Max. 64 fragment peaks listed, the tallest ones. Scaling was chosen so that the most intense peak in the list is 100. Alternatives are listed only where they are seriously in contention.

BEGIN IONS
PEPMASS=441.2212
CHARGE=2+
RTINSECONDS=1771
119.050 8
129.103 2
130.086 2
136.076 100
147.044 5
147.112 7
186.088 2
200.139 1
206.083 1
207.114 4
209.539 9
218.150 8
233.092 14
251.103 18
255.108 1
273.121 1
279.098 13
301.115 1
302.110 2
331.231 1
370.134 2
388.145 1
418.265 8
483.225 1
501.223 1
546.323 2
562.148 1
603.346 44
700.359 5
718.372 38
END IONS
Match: YDGQSLAK 99%
PTMs: none
Chemical formula: C38H60N10O14
Share of listed intensity explained: 84%
Bond coverage: 7 of 7
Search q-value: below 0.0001
Residues the ladder does not order: none
Annotation: 129.10: y1-H2O | 130.09: y1-NH3 | 136.08: immonium Y | 147.11: y1 | 186.09: GQ internal | 200.14: y2-H2O | 218.15: y2 | 251.10: a2 | 255.11: GQS-H2O internal | 273.12: GQS internal | 279.10: b2 | 301.12: DGQ internal | 331.23: y3 | 388.15: DGQS internal | 418.27: y4 | 546.32: y5 | 603.35: y6 | 700.36: y7-H2O | 718.37: y7

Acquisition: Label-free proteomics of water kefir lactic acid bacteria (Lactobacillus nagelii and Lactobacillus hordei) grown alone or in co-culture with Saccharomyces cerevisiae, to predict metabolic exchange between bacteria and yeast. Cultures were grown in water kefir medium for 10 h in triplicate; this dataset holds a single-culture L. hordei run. Sample conditions: organism: Liquorilactobacillus hordei; strain: TMW 1.1822; material: whole culture cells; treatment: none (single culture); time: 10 hour; medium: water kefir medium. The protease here was trypsin. Run on Q Exactive HF, fragmented with HCD.